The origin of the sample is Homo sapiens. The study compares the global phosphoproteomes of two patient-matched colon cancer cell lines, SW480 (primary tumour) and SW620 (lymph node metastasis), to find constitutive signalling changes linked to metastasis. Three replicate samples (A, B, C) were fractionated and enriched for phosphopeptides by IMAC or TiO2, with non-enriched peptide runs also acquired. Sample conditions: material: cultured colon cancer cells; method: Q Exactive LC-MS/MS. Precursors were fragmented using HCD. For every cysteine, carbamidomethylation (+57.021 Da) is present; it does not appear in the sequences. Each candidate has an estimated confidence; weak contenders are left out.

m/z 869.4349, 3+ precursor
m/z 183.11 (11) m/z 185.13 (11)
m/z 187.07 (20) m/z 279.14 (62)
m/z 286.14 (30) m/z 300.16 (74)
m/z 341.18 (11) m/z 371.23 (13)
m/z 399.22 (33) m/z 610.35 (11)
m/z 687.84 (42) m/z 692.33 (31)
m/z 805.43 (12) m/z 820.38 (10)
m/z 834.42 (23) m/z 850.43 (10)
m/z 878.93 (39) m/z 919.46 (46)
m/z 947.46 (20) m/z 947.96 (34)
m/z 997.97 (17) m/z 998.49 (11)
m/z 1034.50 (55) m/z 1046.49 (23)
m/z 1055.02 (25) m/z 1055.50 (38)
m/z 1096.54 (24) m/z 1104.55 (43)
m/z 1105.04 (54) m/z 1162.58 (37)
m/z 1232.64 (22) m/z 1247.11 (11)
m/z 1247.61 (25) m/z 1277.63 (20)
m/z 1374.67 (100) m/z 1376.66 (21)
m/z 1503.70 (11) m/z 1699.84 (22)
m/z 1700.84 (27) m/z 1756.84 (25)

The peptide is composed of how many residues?
Peptide length = 23 residues.

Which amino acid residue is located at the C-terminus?
Tyrosine [Y].

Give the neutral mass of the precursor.
From (m/z − 1.00728) × 3 we get 2605.283 Da.

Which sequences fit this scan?
1. LGEVVNTHGPVEPDKDNIRQEPY - 99%

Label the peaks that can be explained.
279.14 y2 | 692.33 y5 | 805.43 y6 | 919.46 y7 | 1034.50 y8 | 1162.58 y9 | 1277.63 y10 | 1374.67 y11 | 687.84 y11^2+ | 1503.70 y12 | 1699.84 y14 | 1756.84 y15 | 878.93 y15^2+ | 947.46 y16^2+ | 997.97 y17^2+ | 1055.02 y18^2+ | 1104.55 y19^2+ | 1247.11 y22^2+ | 300.16 b3 | 399.22 b4 | 850.43 b8 | 1232.64 b12 | 1046.49 y18-NH3^2+ | 371.23 a4 | 187.07 int(GE) | 286.14 int(GEV) | 341.18 int(PDK) | 947.96 y16^2+ iso1 | 1247.61 y22^2+ iso1 | 1700.84 y14 iso1